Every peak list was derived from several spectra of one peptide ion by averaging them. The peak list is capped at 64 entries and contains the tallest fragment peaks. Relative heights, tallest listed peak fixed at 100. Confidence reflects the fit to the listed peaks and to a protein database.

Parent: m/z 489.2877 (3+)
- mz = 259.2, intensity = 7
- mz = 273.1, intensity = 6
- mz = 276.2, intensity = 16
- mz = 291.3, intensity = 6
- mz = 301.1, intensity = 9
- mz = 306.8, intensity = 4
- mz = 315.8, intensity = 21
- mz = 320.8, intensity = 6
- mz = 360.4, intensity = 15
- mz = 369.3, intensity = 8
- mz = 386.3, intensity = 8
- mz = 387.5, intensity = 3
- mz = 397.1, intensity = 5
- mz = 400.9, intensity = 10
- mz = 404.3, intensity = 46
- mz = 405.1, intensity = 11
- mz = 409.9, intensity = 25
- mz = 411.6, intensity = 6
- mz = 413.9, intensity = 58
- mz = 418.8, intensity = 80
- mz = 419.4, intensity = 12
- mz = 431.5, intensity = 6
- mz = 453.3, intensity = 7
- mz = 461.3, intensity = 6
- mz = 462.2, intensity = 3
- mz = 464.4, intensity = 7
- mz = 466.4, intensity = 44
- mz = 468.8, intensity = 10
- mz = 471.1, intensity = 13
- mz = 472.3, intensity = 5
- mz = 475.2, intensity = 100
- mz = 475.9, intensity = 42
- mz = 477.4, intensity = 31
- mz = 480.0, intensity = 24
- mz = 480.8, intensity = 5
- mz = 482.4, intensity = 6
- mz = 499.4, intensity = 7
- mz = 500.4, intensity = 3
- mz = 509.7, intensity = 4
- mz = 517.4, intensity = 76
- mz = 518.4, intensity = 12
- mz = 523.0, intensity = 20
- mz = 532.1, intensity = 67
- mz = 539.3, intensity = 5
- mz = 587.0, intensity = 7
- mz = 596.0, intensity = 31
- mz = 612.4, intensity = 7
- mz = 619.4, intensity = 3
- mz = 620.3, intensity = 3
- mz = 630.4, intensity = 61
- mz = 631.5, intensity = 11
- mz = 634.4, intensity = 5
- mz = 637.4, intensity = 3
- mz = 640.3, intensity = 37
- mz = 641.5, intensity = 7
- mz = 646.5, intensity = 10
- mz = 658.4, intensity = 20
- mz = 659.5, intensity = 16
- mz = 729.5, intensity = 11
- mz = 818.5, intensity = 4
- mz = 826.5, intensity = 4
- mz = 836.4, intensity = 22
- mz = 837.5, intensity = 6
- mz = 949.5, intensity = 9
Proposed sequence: GRLPDTPVIIQTR
Probability correct: 99%
Elemental formula: C64H112N20O19 | Calculated monoisotopic mass: 1464.8413 Da | Explained intensity: 73% | Backbone bonds with an ion: 8 of 12 | Source protein: Large ribosomal subunit protein uL15B (rpl2801, P57728) | Protein positions: 115-127 | Species: Schizosaccharomyces pombe | Order not fixed by the main ion series: G1-D5
Matched peaks: 276.2 is y2, 315.8 is y5^2, 320.8 is b6^2, 360.4 is b7-18^2, 369.3 is b7^2, 386.3 is y3-18, 404.3 is y3, 405.1 is y3 isotope, 409.9 is b8-18^2, 413.9 is y7^2, 418.8 is b8^2, 466.4 is b9-18^2, 475.2 is b9^2, 499.4 is y4-18, 517.4 is y4, 518.4 is y4 isotope, 523.0 is b10-18^2, 532.1 is b10^2, 539.3 is b5, 596.0 is b11^2, 630.4 is y5, 631.5 is y5 isotope, 640.3 is b6, 646.5 is b12^2, 729.5 is y6, 818.5 is b8-18, 826.5 is y7, 836.4 is b8, 837.5 is b8 isotope, 949.5 is b9

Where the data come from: The sample comes from Schizosaccharomyces pombe. The fragmentation method was CID. MS2 resolution: low (0.5 m/z tolerance).